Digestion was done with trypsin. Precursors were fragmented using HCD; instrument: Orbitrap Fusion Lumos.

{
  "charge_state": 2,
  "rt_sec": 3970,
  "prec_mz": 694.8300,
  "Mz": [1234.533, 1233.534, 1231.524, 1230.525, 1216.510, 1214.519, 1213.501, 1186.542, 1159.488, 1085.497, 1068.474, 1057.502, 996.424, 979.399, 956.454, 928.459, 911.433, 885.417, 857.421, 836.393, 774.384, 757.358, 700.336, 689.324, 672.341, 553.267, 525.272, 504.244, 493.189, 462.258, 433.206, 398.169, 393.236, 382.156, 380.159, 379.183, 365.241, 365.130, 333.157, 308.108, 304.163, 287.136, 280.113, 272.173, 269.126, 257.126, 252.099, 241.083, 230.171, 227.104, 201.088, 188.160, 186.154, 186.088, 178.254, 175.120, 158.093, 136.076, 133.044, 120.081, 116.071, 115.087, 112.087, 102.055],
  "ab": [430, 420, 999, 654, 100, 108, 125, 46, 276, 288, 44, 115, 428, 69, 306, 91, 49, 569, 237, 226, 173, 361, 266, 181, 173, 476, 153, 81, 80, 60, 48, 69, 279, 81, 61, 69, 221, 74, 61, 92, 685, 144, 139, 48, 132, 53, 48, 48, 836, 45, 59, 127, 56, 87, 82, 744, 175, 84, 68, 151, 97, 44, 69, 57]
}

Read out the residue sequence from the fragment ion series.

The precursor appears at m/z 694.8300 with charge 2+; its neutral mass is 1387.645 Da.

The y ladder begins at 19.018 (water plus a proton) and is read from the C-terminus:
y1 175.120: +156.102 = R
y2 304.163: +129.043 = E
y3 433.206: +129.043 = E
y4 504.244: +71.038 = A
y6 689.324: +185.080 = possibly A + N, or G + Q
y7 836.393: +147.069 = F
y8 996.424: +160.031 = C(+57.02)
Last y -> MH+ (whole peptide): 392.23 = Y with the terminal +229.16

Take a proton (1.007) as the start and read the b series from the N-terminus:
b1 393.236: +392.229 = Y with the terminal +229.16
b2 553.267: +160.031 = C(+57.02)
b3 700.336: +147.069 = F
b4 757.358: +57.022 = G
b5 885.417: +128.059 = Q
b6 956.454: +71.037 = A
b7 1085.497: +129.043 = E
Spacing between the final b ion and MH+ minus water: 285.15 = possibly E + R, or V + W

[TMT6plex]-YC[Carbamidomethyl]FGQAEER is the matched peptide, and its calculated mass is 1387.639 Da.

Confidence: firm, 99%
Annotation:
230.171 → tag ion
175.120 → y1
304.163 → y2
885.417 → b5
553.267 → b2
996.424 → y8
757.358 → b4
956.454 → b6
1085.497 → b7
393.236 → b1
700.336 → b3
857.421 → a5
836.393 → y7
365.241 → a1
689.324 → y6
158.093 → y1-NH3
672.341 → a3
525.272 → a2
120.081 → imm(F)
287.136 → y2-NH3
280.113 → int. C[Carbamidomethyl]F-CO
1057.502 → a7
308.108 → int. C[Carbamidomethyl]F
928.459 → a6
186.088 → int. GQ
136.076 → imm(Y)
504.244 → y4
493.189 → int. C[Carbamidomethyl]FGQ
365.130 → int. C[Carbamidomethyl]FG
979.399 → y8-NH3
112.087 → imm(R-NH3)
133.044 → imm(C(cam))
333.157 → int. FGQ
201.088 → int. AE
102.055 → imm(E)
257.126 → int. GQA
433.206 → y3
1068.474 → b7-NH3